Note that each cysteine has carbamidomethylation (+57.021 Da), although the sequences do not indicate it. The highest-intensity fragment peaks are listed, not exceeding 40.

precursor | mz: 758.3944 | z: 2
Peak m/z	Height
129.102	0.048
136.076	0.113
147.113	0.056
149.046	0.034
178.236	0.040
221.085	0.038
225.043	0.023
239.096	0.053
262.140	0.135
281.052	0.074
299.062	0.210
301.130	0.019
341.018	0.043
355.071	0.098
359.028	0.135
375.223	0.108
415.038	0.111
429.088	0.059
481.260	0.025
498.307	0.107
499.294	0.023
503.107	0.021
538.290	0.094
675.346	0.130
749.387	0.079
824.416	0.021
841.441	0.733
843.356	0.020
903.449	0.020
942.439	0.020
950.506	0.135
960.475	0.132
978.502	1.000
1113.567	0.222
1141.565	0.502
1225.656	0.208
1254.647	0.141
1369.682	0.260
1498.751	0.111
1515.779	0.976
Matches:
  RIIDDLDHYIDK (0.99)
Modified residues: none
Monoisotopic mass: 1514.7729 Da
Precursor mass error: +0.9 ppm
Cleavages seen: 7 of 11
Stretches of unproven order: R1-D4, L6-D7
Explained peaks:
129.102,y1-H2O
136.076,immonium Y
147.113,y1
262.140,y2
301.130,internal-HY
375.223,y3
498.307,b4
538.290,y4
675.346,y5
749.387,precursor-H2O 2+
824.416,b7-NH3
841.441,b7
903.449,y7
950.506,a8
978.502,b8
1113.567,a9
1141.565,b9
1254.647,b10
1369.682,b11
1515.779,precursor

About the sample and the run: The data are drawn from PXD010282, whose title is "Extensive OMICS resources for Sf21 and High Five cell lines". Species listed for the study: Spodoptera frugiperda and Trichoplusia ni. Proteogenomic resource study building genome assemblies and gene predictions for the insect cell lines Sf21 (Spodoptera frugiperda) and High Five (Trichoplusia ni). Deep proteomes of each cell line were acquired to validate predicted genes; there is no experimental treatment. Experimental condition: strain: High Five; material: cells; extract: tryptic peptides, high pH reversed-phase prefractionated; method: MaxQuant Andromeda peak list, HCD FTMS. For digestion, trypsin was used. Charge deconvolution was applied to those fragments whose charge was readable.